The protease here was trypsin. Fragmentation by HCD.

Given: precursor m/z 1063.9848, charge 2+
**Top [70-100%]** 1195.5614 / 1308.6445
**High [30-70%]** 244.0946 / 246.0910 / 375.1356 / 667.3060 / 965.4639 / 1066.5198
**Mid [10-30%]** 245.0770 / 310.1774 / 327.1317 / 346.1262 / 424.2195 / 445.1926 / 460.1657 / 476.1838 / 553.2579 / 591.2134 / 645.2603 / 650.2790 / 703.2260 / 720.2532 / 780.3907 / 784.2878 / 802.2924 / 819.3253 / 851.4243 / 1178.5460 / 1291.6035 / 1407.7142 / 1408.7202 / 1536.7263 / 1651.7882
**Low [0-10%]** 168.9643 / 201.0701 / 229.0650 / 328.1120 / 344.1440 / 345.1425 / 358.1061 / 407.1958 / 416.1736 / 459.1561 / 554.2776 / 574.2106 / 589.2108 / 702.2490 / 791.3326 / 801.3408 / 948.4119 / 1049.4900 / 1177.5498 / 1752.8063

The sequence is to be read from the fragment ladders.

The neutral mass is 2125.955 Da for the 2+ precursor at m/z 1063.9848.

The y-ion series, read from the C-terminus, with a start of 19.018 (water plus a proton):
y2 310.1774: +291.1596 = tentatively K + Y, order unknown
y3 424.2195: +114.0421 = N
y4 553.2579: +129.0384 = E
y5 667.3060: +114.0481 = N
y6 780.3907: +113.0847 = L/I
y7 851.4243: +71.0336 = A
y8 965.4639: +114.0396 = N
y9 1066.5198: +101.0559 = T
y10 1195.5614: +129.0416 = E
y11 1308.6445: +113.0831 = L/I
y12 1407.7142: +99.0697 = V
y14 1651.7882: +244.0740 = tentatively D + E, or M(+15.99) + P, order unknown
Going from the last y ion to the whole peptide (MH+): 475.17 = a stretch that the mass alone does not identify

b series | from N-terminus | start H+ (1.007):
b2 246.0910: +245.0837 = tentatively M + N, order unknown
b3 375.1356: +129.0446 = E
b4 476.1838: +101.0482 = T
b5 591.2134: +115.0296 = D
b6 720.2532: +129.0398 = E
b7 819.3253: +99.0721 = V

What the steps support is [245.0837 Da]ETDEVLETNALNEN[291.1596 Da]; they leave the rest open. Leu and Ile weigh the same, so both are written L.

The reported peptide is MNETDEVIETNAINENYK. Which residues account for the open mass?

MN weighs 245.083, for the gap of 245.0837.
YK weighs 291.158, for the gap of 291.1596.
The peptide's calculated mass is 2125.947 Da.

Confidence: 99%
Interpreted peaks: y11 = 1308.6445; y10 = 1195.5614; y5 = 667.3060; y9 = 1066.5198; b2 = 246.0910; y8 = 965.4639; b3 = 375.1356; internal NE = 244.0946; y6 = 780.3907; y12 isotope = 1408.7202; b6 = 720.2532; y12 = 1407.7142; internal ETD = 346.1262; y7 = 851.4243; y14 = 1651.7882; b5 = 591.2134; b7 = 819.3253; y3 = 424.2195; b6-NH3 = 703.2260; y5-NH3 = 650.2790; b4 = 476.1838; b7-NH3 = 802.2924; y11-NH3 = 1291.6035; y10-NH3 = 1178.5460; y4 = 553.2579; internal NETD = 460.1657; internal DE = 245.0770; internal TDEV = 445.1926; y2 = 310.1774; internal NET-H2O = 327.1317; internal ETD-H2O = 328.1120; b3-NH3 = 358.1061; y9-NH3 = 1049.4900; b2-NH3 = 229.0650; internal NET = 345.1425; b4-NH3 = 459.1561; b6-H2O = 702.2490; y10-H2O = 1177.5498; internal DEV = 344.1440; y3-NH3 = 407.1958